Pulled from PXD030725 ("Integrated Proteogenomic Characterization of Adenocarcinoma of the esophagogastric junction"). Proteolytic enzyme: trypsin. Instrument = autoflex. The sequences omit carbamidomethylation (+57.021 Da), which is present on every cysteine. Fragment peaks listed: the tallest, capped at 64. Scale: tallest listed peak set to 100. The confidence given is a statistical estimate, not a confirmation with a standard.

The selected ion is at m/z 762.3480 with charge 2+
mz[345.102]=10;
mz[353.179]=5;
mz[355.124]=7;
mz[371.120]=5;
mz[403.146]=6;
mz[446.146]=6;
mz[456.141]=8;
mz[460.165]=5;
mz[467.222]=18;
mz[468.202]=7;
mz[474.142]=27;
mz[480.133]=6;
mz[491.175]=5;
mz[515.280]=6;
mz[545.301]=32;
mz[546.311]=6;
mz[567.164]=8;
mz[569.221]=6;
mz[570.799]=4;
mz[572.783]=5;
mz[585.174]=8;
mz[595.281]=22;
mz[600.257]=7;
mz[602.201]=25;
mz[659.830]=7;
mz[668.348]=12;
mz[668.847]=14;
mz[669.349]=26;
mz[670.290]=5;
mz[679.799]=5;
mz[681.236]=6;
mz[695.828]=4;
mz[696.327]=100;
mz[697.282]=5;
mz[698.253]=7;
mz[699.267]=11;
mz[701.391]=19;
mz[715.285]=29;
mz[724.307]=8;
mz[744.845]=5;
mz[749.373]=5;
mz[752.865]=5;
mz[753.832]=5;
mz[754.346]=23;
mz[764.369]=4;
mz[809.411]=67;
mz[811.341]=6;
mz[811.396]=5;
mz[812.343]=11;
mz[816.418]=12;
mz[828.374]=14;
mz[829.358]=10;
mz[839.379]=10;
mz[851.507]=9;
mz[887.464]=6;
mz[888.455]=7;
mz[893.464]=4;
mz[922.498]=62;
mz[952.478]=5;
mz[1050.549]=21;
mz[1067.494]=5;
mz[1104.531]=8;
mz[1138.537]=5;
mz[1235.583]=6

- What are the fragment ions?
  345.102 is b_3, 446.146 is a_4, 467.222 is y_3, 474.142 is b_4, 585.174 is b_5-NH3, 595.281 is y_4, 602.201 is b_5, 695.828 is y_11-H2O^2, 696.327 is y_5, 697.282 is b_6-H2O, 698.253 is b_6-NH3, 715.285 is b_6, 753.832 is precursor-NH3^2, 809.411 is y_6, 811.341 is b_7-NH3, 828.374 is b_7, 922.498 is y_7, 1050.549 is y_8

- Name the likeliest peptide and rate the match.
  1. DDNEQLITQYER	0.99